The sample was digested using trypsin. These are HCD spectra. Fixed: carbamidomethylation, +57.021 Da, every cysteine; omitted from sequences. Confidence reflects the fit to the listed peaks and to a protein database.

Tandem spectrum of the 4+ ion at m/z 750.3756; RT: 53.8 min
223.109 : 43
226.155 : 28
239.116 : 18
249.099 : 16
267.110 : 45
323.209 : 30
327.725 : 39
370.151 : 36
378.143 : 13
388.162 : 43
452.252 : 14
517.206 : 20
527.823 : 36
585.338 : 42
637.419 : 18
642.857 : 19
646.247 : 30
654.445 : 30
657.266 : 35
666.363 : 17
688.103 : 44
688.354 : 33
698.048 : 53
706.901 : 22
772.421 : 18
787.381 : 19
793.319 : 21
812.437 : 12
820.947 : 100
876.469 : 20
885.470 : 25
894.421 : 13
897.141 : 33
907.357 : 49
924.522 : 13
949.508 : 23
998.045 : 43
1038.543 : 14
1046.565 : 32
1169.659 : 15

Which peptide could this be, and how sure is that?
SYHEEFNPPKEPMKDDITGEPLIRR
Est. probability: 99%

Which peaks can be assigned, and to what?
820.95 -> y14++, 698.05 -> y18+++, 907.36 -> b7, 267.11 -> int HE, 998.05 -> y17++, 388.16 -> b3, 223.11 -> a2, 585.34 -> y10++, 327.73 -> y5++, 527.82 -> y9++, 370.15 -> b3-H2O, 1046.57 -> y18++, 646.25 -> b5, 323.21 -> int PPK, 654.45 -> y5, 226.16 -> int PK, 885.47 -> y15++, 949.51 -> y16++, 706.90 -> y12++, 793.32 -> b6, 517.21 -> b4, 876.47 -> y15-H2O++, 642.86 -> y11++, 239.12 -> int HE-CO, 772.42 -> y13++, 637.42 -> y5-NH3, 249.10 -> int HE-H2O, 1169.66 -> y10, 452.25 -> int PPKE, 924.52 -> y8-NH3, 812.44 -> y14-NH3++

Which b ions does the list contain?
b3, b4, b5, b6 and b7.